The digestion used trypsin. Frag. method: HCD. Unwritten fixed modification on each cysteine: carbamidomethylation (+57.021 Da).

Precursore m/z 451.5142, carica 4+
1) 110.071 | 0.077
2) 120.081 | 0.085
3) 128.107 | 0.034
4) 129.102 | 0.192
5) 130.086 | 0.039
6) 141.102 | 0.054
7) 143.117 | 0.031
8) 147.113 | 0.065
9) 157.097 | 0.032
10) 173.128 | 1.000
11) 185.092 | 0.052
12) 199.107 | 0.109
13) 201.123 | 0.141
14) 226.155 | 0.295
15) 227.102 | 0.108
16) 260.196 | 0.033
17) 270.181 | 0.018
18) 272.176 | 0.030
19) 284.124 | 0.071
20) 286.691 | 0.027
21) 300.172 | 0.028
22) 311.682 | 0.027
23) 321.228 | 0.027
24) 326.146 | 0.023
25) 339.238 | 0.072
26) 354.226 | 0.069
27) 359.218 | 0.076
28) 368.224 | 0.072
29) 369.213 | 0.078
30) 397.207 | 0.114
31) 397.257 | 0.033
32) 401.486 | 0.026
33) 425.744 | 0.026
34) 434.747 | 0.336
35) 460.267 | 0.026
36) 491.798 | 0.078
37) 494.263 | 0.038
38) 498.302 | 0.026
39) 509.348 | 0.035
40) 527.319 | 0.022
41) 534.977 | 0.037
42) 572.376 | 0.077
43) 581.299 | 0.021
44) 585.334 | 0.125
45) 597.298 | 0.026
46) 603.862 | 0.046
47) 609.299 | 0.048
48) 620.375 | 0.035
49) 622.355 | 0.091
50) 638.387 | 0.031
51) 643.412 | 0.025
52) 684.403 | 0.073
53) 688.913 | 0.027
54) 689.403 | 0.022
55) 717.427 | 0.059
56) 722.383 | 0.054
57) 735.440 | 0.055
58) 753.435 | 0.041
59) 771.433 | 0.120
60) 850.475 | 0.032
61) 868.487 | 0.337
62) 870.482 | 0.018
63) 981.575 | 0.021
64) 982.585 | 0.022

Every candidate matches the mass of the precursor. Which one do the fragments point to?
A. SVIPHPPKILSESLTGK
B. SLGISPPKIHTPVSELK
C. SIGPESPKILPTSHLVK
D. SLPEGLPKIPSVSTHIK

D, namely SLPEGLPKIPSVSTHIK. A count of matched b and y ions gives 2 for A, 4 for B, 4 for C and 15 for D.

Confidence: high
What each peak is: H immonium (110.071), y1-H2O (129.102), y1-NH3 (130.086), y1 (147.113), int PS-CO (157.097), a2 (173.128), int PS (185.092), int PE-CO (199.107), b2 (201.123), int PK (226.155), int PE (227.102), y2 (260.196), a3 (270.181), int PEG (284.124), int STH (326.146), int LPK (339.238), int LPEG (397.207), y3 (397.257), y15 4+ (401.486), y8-H2O 2+ (425.744), y8 2+ (434.747), int PEGLP (494.263), y4 (498.302), y15 3+ (534.977), y5 (585.334), y11 2+ (603.862), int PSVSTH (609.299), int PEGLPK (622.355), y6 (684.403), y13 2+ (688.913), y14 2+ (753.435), y7 (771.433), y8-H2O (850.475), y8 (868.487), y9 (981.575), y9 13C (982.585)